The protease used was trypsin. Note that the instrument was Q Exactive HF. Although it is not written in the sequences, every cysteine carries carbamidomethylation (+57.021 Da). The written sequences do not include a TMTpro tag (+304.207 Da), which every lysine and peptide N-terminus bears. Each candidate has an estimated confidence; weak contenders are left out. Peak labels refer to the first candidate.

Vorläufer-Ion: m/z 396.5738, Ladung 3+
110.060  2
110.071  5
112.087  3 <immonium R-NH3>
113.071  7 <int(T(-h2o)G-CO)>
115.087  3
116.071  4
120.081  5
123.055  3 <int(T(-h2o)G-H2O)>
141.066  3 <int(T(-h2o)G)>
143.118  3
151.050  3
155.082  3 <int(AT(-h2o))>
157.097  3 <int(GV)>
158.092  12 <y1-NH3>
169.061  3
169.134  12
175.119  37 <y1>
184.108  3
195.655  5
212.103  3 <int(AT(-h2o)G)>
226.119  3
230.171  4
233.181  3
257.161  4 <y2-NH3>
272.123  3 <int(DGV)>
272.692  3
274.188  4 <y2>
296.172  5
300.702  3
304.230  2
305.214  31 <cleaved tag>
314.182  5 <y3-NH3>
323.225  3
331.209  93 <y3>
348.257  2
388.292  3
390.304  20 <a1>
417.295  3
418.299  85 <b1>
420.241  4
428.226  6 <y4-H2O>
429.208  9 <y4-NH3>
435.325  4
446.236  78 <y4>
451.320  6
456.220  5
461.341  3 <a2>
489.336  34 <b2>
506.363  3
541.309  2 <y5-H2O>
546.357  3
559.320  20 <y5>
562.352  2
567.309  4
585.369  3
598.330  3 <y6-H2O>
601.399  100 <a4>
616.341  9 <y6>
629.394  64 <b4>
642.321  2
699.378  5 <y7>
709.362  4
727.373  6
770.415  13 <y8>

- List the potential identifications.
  {"LAT(-h2o)GLDGVR": "90%"}

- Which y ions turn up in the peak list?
  y1, y2, y3, y4, y5, y6, y7 and y8.

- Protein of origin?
  Opioid-binding protein/cell adhesion molecule (Opcml, P32736), residues 263 to 271.